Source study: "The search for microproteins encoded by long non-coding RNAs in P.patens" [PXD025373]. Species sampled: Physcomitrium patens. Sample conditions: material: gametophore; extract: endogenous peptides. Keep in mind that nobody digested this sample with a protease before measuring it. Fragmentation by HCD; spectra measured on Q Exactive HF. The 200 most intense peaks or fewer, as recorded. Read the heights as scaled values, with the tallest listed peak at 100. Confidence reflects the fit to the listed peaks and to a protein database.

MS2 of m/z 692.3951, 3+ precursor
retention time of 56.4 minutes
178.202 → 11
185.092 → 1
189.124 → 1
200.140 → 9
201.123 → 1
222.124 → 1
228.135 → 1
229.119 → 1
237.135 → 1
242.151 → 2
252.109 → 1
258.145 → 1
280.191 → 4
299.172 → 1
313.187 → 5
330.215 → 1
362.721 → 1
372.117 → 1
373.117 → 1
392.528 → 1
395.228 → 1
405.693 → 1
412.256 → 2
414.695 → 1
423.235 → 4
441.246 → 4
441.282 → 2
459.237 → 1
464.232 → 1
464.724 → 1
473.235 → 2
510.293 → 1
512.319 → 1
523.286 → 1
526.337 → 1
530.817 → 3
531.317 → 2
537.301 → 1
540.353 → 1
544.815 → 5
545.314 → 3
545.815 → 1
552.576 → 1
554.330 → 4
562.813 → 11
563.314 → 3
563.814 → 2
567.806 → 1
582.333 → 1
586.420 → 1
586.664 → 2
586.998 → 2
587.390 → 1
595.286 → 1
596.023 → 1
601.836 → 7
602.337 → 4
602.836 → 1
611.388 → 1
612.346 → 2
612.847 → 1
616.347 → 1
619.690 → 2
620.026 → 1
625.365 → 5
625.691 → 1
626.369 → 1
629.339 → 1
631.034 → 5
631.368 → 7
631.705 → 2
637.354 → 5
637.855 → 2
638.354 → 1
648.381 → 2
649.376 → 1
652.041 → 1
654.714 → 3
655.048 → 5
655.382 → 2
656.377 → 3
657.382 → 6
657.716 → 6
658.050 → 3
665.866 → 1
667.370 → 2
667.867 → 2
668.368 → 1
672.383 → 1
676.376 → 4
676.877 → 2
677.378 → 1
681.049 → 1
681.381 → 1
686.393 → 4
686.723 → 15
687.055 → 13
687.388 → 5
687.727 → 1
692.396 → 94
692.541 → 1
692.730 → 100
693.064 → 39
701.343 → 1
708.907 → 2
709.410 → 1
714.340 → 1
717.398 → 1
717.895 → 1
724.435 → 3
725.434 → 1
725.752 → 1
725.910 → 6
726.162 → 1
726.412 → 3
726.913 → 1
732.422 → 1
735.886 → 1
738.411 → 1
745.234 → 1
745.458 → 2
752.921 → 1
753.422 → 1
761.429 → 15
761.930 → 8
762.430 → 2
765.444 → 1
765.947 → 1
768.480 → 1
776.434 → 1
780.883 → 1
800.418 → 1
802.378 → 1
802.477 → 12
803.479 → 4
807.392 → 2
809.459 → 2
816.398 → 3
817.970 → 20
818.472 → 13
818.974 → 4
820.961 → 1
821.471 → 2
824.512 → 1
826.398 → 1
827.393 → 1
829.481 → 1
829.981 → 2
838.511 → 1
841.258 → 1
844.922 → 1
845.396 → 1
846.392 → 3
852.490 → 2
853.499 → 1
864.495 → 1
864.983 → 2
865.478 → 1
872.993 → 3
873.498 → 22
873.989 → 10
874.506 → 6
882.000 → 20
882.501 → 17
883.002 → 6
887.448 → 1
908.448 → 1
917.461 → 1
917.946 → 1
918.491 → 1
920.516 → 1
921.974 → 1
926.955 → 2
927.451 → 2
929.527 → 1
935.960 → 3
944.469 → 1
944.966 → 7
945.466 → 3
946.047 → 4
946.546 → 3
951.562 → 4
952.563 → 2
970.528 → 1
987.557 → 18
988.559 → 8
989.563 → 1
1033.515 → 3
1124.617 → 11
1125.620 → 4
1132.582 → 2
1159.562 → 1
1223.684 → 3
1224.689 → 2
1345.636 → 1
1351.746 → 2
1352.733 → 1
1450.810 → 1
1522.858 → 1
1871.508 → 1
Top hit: (+42.01)-AAKQLAVQVHNAGGTLRVLS, 99%
Molecular formula: C90H155N29O27 | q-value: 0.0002 | From protein: glycerate dehydrogenase (LOC112294925, A9RE03) | Residues the ladder does not order: G14-T15, L16-S20
Ions assigned: parent 3+ isotope = 692.730, parent 3+ = 692.396, parent 3+ 2nd isotope = 693.064, y16 2+ = 817.970, y17 2+ = 882.000, y10 = 987.557, y17 2+ isotope = 882.501, parent-NH3 3+ = 686.723, y15 2+ = 761.429, parent-NH3 3+ isotope = 687.055, y16 2+ isotope = 818.472, y8 = 802.477, y11 2+ = 562.813, y11 = 1124.617, internal-AK = 200.140, y15 2+ isotope = 761.930, y10 isotope = 988.559, b11 2+ = 601.836, y18 3+ isotope = 631.368, y17 2+ 2nd isotope = 883.002, y14 2+ = 725.910, y19 3+ isotope = 655.048, b10 2+ = 544.815, b6 = 625.365, y18 3+ = 631.034, parent-NH3 3+ 2nd isotope = 687.388, b12 2+ = 637.354, b3 = 313.187, b4-H2O = 423.235, y16 2+ 2nd isotope = 818.974, parent-H2O 3+ = 686.393, y18 2+ = 946.047, b4 = 441.246, b11 2+ isotope = 602.337, y8 isotope = 803.479, y13 2+ = 676.376, b9 = 951.562, y11 isotope = 1125.620, b5 = 554.330, y19 3+ = 654.714, y17-H2O 2+ = 872.993, y14 2+ isotope = 726.412, b10 2+ isotope = 545.314, y11 2+ isotope = 563.314, y12 = 1223.684, b7 = 724.435, y18 2+ isotope = 946.546, y12 2+ = 612.346, y15 2+ 2nd isotope = 762.430, y13-NH3 2+ = 667.867, y13-H2O 2+ = 667.370, y13 = 1351.746, b8 = 852.490, y7 = 745.458, y18 3+ 2nd isotope = 631.705, y13 2+ isotope = 676.877, internal-QLAV = 412.256, b9 isotope = 952.563, y12 isotope = 1224.689, y19 3+ 2nd isotope = 655.382, y16-NH3 2+ = 809.459, y11 2+ 2nd isotope = 563.814, b12 2+ isotope = 637.855, internal-QL = 242.151, internal-AKQL = 441.282, y15-NH3 2+ = 752.921, internal-AVQ = 299.172, b2 = 185.092, b12 2+ 2nd isotope = 638.354, y10 2nd isotope = 989.563, y15-NH3 2+ isotope = 753.422, b11 2+ 2nd isotope = 602.836, y10-NH3 = 970.528, b8 isotope = 853.499, b10 2+ 2nd isotope = 545.815, b7 isotope = 725.434, b6 isotope = 626.369, y14-NH3 2+ = 717.398, b18-NH3 2+ = 920.516, y2-H2O = 201.123, y13-NH3 2+ isotope = 668.368, b7 2+ = 362.721, y13 2+ 2nd isotope = 677.378, internal-VQ = 228.135, y14 2+ 2nd isotope = 726.913, internal-VH = 237.135, parent-NH3 3+ 3rd isotope = 687.727, y12 2+ isotope = 612.847, y14 = 1450.810, a5 = 526.337, y5 = 587.390, y14-NH3 2+ isotope = 717.895, internal-HN = 252.109, b5-NH3 = 537.301, b13 2+ = 665.866
Probably mixed in: EAKSNTTNVVDDAKSALSGLG (3+), giving y2 = 189.124, y8 = 732.422, b8 = 846.392, y10 = 918.491, b9 = 945.466, y11 = 1033.515, y12 = 1132.582, b11 = 1159.562